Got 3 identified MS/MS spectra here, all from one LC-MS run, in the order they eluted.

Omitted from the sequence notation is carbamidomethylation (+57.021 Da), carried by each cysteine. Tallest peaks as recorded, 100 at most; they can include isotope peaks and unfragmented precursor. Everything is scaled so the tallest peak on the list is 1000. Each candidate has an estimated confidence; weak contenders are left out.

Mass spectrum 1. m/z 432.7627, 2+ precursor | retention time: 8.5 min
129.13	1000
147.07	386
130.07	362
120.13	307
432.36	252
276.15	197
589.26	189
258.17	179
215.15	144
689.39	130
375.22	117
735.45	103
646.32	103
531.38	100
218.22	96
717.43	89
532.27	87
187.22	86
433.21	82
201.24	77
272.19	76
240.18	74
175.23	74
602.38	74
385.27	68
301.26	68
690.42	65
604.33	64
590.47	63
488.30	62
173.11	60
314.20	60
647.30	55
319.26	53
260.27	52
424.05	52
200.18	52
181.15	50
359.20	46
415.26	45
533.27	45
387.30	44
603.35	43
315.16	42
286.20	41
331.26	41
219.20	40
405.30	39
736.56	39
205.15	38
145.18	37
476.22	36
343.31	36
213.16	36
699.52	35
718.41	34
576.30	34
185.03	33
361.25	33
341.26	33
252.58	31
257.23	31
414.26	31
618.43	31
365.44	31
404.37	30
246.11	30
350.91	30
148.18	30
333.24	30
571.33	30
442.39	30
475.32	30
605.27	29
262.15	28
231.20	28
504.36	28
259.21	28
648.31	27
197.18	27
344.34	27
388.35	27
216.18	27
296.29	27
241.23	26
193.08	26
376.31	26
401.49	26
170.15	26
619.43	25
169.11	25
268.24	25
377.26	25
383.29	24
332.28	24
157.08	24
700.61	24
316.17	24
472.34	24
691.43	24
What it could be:
* FKTLVEK, firm
Mods: none; Chemical formula: C41H69N9O11; Organism: Escherichia coli
Ion assignments: y1-H2O (129.13), y1 (147.07), y2 or b2 (276.15), y5 or b5 (589.26), b2-H2O or y2-H2O (258.17), y3 (375.22), y6 (717.43), y4 (488.30), y3 13C (376.31)

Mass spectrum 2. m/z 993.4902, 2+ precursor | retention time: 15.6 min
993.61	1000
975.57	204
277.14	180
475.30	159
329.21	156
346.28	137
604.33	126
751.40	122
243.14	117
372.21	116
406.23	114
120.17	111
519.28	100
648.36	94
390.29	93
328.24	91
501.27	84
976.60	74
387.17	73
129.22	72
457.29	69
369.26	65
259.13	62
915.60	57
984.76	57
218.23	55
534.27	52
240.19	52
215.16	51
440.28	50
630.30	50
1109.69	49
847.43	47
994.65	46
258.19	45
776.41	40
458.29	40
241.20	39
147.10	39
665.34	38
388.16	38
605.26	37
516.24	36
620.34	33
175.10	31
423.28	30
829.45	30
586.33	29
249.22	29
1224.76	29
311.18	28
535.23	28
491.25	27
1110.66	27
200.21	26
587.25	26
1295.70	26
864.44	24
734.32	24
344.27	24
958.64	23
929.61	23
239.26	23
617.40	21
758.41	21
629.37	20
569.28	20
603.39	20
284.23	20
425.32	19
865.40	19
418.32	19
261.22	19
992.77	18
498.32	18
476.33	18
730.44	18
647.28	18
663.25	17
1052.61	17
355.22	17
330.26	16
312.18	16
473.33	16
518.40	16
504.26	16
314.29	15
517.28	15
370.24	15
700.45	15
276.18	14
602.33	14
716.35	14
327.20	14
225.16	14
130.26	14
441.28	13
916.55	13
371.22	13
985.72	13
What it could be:
* QKGETFADGHGQLLNTNR, firm
Mods: none; Chemical formula: C83H132N28O29; Organism: Escherichia coli
Ion assignments: imm F (120.17), y12^2+ (648.36), y3 (390.29), y8 (915.60), precursor-H2O^2+ (984.76), b2-NH3 (240.19), y10 (1109.69), a5 (516.24), y1 (175.10), y11 (1224.76), y10 13C (1110.66), y12 (1295.70), a7 (734.32), y17^2+ (929.61), b2-H2O (239.26), y5 (617.40), b4-H2O (425.32), y6 (730.44), a6 (663.25), y9 (1052.61), y4 (504.26), b3 (314.29)

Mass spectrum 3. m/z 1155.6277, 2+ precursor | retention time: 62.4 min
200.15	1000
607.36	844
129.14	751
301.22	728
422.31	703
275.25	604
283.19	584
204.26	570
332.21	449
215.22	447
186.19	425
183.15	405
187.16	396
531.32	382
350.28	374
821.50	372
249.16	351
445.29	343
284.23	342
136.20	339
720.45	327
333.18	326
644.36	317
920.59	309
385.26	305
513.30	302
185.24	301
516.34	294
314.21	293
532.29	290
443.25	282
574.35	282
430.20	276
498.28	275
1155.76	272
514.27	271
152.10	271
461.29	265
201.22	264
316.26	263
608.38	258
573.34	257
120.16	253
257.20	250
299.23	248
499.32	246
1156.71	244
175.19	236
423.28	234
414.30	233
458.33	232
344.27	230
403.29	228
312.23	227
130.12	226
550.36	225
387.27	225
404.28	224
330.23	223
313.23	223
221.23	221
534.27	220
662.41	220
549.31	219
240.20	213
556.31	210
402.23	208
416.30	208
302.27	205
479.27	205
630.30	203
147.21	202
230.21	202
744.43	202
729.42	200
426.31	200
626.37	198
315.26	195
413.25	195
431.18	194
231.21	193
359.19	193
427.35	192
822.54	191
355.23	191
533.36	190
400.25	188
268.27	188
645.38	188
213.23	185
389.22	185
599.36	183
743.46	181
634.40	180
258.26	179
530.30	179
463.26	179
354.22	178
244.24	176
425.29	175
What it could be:
* AQTFTLVAKDLSDVTLGQFAGK, good
Mods: none; Chemical formula: C104H168N26O33; Organism: Escherichia coli
Ion assignments: b2 (200.15), y6 (607.36), y1-H2O (129.14), b3 (301.22), y4 (422.31), y3 (275.25), b3-H2O (283.19), y2 (204.26), y2-H2O (186.19), b2-NH3 (183.15), b5-H2O (531.32), y8 (821.50), y7 (720.45), b6-H2O (644.36), y9 (920.59), b4-H2O (430.20), y6 13C (608.38), imm F (120.16), y3-H2O (257.20), y4 13C (423.28), y5 (550.36), b6 (662.41), b5 (549.31), y1 (147.21), b7-NH3 (744.43), y8 13C (822.54), b7-H2O (743.46), a6 (634.40)

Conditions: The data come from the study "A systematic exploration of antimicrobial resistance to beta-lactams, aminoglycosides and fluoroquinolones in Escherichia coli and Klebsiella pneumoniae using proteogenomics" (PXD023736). Taxon: Escherichia coli. Experimental condition: material: cell pellet; medium: Mueller-Hinton II broth; time: overnight culture. Proteolytic enzyme: trypsin. Acquisition: HCD on Orbitrap Fusion Lumos. The fragment scans are low resolution (about ±0.5 m/z).